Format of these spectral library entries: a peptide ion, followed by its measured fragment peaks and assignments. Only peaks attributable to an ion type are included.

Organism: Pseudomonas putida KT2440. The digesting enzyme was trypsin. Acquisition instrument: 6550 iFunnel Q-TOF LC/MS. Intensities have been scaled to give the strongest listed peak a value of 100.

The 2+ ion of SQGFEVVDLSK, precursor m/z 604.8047
72.079	58	imm V
84.080	15	imm K-NH3
86.096	69	imm L/I
129.102	12	y(1)-H2O
188.100	24	a(2)
216.097	100	b(2)
234.145	16	y(2)
273.121	27	b(3)
392.192	16	a(4)
420.190	12	b(4)
462.256	19	y(4)
561.320	23	y(5)
596.300	36	precursor-NH3 2+
660.389	11	y(6)
789.440	26	y(7)
936.497	10	y(8)
993.521	69	y(9)
Match confidence: very strong